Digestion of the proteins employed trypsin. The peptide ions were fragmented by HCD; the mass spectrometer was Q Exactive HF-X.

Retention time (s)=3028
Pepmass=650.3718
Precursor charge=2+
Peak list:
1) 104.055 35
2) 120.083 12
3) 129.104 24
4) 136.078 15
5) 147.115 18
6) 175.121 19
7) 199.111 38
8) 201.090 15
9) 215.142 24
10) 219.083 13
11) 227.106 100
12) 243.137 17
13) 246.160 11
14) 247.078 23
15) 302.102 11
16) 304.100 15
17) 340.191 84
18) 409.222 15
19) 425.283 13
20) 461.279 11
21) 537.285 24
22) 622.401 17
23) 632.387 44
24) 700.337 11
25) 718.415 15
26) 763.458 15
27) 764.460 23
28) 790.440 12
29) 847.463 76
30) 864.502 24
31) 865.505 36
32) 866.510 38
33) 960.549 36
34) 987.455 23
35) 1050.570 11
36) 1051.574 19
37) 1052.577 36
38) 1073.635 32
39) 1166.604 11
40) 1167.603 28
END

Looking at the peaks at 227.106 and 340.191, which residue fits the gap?
The peaks are 113.085 apart, matching leucine or isoleucine (L/I) with residue mass 113.084.

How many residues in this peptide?
Peptide length = 12 residues.

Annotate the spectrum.
y(1) 147.12 | y(4) 461.28 | y(7) 790.44 | y(8) 847.46 | y(9) 960.55 | y(10) 1073.64 | b(2) 227.11 | b(3) 340.19 | y(1)-H2O 129.10 | a(2) 199.11

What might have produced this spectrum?
1. PELIGSIESNIK	confident, 99%

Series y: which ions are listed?
y1, y4, y7, y8, y9 and y10.

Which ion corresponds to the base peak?
You are looking at b(2) at m/z 227.106, which corresponds to the first 2 residues (PE), charge 1+.

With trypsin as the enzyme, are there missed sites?
Zero.

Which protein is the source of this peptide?
Phosphoenolpyruvate-protein phosphotransferase (ptsP, A0A5F0N0H4, Carnobacterium divergens), residues 84 to 95.